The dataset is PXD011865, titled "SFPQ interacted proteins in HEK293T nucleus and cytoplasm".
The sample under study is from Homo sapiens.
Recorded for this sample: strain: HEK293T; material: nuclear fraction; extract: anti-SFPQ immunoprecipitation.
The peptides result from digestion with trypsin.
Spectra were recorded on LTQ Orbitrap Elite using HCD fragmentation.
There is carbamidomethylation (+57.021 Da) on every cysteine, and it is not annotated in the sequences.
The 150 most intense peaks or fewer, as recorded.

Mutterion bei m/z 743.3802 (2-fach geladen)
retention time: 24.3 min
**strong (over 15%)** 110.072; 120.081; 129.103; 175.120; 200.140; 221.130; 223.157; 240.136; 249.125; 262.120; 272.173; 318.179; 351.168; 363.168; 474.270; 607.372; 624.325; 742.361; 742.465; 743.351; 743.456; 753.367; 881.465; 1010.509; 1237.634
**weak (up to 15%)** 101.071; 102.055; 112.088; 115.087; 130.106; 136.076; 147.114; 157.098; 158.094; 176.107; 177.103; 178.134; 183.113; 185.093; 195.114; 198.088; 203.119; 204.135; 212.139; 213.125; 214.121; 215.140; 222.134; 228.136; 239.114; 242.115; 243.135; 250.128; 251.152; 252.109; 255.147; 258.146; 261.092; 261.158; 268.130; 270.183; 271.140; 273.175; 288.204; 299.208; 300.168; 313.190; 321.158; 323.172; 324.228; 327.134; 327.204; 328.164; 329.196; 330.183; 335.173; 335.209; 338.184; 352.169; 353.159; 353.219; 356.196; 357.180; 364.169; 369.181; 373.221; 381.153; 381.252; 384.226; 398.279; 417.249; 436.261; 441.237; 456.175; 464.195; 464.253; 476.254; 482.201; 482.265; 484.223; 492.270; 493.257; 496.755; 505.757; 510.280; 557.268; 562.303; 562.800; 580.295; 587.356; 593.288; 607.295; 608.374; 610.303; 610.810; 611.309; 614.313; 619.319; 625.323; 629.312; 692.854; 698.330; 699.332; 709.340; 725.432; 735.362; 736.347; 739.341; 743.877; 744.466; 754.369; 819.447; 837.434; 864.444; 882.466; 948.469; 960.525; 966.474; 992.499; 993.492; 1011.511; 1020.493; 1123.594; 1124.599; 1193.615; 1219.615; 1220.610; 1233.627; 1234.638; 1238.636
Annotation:
* 221.13 = a2
* 249.13 = b2
* 272.17 = y2
* 175.12 = y1
* 1010.51 = y8
* 881.47 = y7
* 363.17 = b3
* 753.37 = y6
* 624.33 = y5
* 200.14 = internal NL-CO
* 1237.63 = y10
* 110.07 = immonium H
* 240.14 = internal EK-H2O
* 262.12 = internal FN
* 120.08 = immonium F
* 1011.51 = y8 isotope
* 1123.59 = y9
* 228.14 = internal NL
* 882.47 = y7 isotope
* 373.22 = y3
* 510.28 = y4
* 1238.64 = y10 isotope
* 243.14 = internal LE
* 255.15 = y2-NH3
* 754.37 = y6 isotope
* 992.50 = y8-H2O
* 1124.60 = y9 isotope
* 735.36 = y6-H2O
* 222.13 = a2 isotope
* 158.09 = y1-NH3
* 441.24 = y7(2+)
* 1220.61 = y10-NH3
* 625.32 = y5 isotope
* 562.30 = y9(2+)
* 215.14 = internal LE-CO
* 357.18 = internal NLE
* 496.76 = y8-H2O(2+)
* 112.09 = immonium R-NH3
* 505.76 = y8(2+)
* 258.15 = internal EK
* 102.06 = immonium E
* 864.44 = y7-NH3
* 476.25 = b4
* 482.20 = internal Q[Deamidated]NHT
* 736.35 = y6-NH3
* 364.17 = b3 isotope
* 557.27 = b9(2+)
* 607.30 = y5-NH3
* 619.32 = y10(2+)
* 250.13 = b2 isotope
* 273.18 = y2 isotope
* 692.85 = y11(2+)
* 252.11 = internal NH
* 562.80 = y9(2+) isotope
* 381.15 = internal Q[Deamidated]NH
* 335.17 = a3
* 356.20 = y3-NH3
* 353.16 = internal NHT
* 492.27 = y4-H2O
* 1219.62 = y10-H2O
* 239.11 = internal HT
* 493.26 = y4-NH3
Rank 1: TFNLEKQ[Deamidated]NHTPR
Match confidence: high, 98%
Calculated monoisotopic mass: 1484.7372 Da | Error: +5.8 ppm | Neutral mass: 1484.746 Da